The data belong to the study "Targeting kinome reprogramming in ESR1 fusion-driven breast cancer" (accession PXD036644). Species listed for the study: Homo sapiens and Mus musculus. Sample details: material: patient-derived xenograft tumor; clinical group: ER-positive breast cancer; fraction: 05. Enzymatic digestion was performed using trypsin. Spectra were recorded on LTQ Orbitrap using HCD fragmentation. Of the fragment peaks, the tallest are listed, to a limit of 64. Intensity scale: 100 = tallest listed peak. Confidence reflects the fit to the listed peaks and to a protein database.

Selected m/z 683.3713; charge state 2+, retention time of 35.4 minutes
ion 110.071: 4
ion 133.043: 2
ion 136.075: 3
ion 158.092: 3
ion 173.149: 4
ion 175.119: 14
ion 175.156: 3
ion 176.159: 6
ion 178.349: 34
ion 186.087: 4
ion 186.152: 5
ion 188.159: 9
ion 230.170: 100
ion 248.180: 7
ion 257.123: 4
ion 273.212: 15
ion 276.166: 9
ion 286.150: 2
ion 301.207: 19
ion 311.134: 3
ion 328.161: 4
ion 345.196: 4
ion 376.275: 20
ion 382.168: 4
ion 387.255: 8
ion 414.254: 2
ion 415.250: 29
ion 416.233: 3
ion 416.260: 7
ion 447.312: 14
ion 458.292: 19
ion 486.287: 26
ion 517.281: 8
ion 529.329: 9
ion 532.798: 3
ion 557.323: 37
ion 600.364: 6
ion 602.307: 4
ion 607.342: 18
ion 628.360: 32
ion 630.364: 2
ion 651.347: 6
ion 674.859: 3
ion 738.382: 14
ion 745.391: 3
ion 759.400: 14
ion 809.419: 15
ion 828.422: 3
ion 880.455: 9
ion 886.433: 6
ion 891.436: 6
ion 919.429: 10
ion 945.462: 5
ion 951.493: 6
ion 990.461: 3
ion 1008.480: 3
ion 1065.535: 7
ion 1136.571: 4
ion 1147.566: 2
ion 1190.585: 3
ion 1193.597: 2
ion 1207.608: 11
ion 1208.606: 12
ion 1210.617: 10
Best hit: [TMT6plex]-ANAAAMC[Carbamidomethyl]AK[TMT6plex] - 99%
Theoretical neutral mass: 1364.7310 Da; Explained intensity: 69%; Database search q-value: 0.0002
Peak identities:
376.28: y1
447.31: y2
607.34: y3
738.38: y4
809.42: y5
880.46: y6
951.49: y7
1065.54: y8
301.21: b1
415.25: b2
486.29: b3
557.32: b4
628.36: b5
759.40: b6
919.43: b7
990.46: b8
273.21: a1
387.26: a2
458.29: a3
529.33: a4
600.36: a5
891.44: a7
674.86: parent-17(2+)
158.09: internal NA-28
186.09: internal NA
257.12: internal NAA
328.16: internal NAAA
133.04: imm. C(cam)
230.17: tag ion